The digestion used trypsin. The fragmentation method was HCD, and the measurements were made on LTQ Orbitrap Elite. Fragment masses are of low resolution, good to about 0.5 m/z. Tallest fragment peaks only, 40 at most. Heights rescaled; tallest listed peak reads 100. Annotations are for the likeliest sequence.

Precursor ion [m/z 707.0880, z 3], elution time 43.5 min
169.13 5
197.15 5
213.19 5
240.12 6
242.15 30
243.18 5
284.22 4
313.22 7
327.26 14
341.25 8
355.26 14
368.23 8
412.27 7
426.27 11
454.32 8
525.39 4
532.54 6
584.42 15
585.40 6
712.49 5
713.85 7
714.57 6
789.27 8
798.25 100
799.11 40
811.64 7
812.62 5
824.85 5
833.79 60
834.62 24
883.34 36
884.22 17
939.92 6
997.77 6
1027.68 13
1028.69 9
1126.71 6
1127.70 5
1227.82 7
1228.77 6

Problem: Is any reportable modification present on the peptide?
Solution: Modifications to report: none.

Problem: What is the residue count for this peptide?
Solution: Its length is 21 residues.

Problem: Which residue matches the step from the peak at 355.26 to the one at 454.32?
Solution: The gap is 99.06, which matches valine (V), residue mass 99.07.

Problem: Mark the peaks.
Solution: {"y5": 584.42, "y6": 712.49, "y7": 811.64, "y9": 1027.68, "y10": 1126.71, "y11": 1227.82, "y13++": 713.85, "y15++": 798.25, "y15+++": 532.54, "y16++": 833.79, "y17++": 883.34, "b3": 242.15, "b4": 355.26, "b5": 454.32, "b6": 525.39, "y15-H2O++": 789.27, "a4": 327.26, "a5": 426.27, "y5 M+1": 585.40, "y7 M+1": 812.62, "y9 M+1": 1028.69, "y10 M+1": 1127.70, "y11 M+1": 1228.77}

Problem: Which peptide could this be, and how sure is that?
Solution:
#1 AGLIVAPAAQTVTDVKPLNLK - secure

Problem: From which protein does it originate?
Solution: SLH domain-containing protein (Ccel_3398, B8I1Q1, Ruminiclostridium cellulolyticum), residues 219 to 239.

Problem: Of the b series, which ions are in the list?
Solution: b3, b4, b5 and b6.

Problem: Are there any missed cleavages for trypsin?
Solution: No.

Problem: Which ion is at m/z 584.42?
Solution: m/z 584.42 = y5; the last 5 residues (PLNLK), charge 1+.